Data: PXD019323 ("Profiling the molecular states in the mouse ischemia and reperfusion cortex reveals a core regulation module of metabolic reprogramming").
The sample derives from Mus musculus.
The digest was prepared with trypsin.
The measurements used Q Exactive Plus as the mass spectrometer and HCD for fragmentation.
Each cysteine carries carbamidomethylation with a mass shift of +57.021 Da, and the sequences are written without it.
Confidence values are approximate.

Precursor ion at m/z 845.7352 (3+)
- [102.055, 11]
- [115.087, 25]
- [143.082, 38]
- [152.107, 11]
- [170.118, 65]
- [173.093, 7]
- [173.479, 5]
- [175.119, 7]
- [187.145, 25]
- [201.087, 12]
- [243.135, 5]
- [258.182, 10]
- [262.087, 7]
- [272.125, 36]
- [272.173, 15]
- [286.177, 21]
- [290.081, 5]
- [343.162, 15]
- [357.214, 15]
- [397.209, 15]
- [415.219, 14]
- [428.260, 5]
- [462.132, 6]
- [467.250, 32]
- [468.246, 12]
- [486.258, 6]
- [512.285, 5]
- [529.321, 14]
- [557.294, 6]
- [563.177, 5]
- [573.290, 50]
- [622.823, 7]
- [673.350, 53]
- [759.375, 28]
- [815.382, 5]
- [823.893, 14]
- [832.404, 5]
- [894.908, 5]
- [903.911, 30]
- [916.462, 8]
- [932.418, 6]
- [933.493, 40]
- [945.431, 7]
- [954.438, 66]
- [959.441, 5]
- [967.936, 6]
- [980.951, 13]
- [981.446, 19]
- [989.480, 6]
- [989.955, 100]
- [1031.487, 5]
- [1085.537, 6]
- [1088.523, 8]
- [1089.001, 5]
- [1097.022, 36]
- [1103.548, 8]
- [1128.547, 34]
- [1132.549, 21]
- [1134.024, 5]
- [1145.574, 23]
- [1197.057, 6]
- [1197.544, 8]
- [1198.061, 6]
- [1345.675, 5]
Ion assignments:
- 175.119: y1
- 272.173: y2
- 529.321: y4
- 933.493: y7
- 467.250: y7++
- 1145.574: y9
- 573.290: y9++
- 622.823: y10++
- 673.350: y11++
- 759.375: y13++
- 823.893: y14++
- 903.911: y15++
- 954.438: y16++
- 989.955: y17++
- 1097.022: y18++
- 1197.057: y20++
- 143.082: b2
- 272.125: b3
- 343.162: b4
- 557.294: b5
- 916.462: y7-NH3
- 1031.487: y8-NH3
- 1128.547: y9-NH3
- 815.382: y14-NH3++
- 894.908: y15-H2O++
- 945.431: y16-H2O++
- 980.951: y17-H2O++
- 981.446: y17-NH3++
- 115.087: a2
- 173.093: internal-AT
- 201.087: internal-AE
- 258.182: internal-AK(hib)-CO
- 262.087: internal-TC
- 286.177: internal-AK(hib)
- 290.081: internal-CE
- 357.214: internal-AK(hib)A
- 397.209: internal-EAK(hib)-H2O
- 415.219: internal-EAK(hib)
- 462.132: internal-CEGD
- 486.258: internal-AEAK(hib)
- 102.055: E immonium
Potential peptides: {"AAEAK(hib)ATCEGDTVPDFQETRPR": "90%"}
Elemental formula: C105H167N31O40S; Precursor error: +5.1 ppm; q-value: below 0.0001; Organism: Mus musculus; Measured neutral mass: 2534.184 Da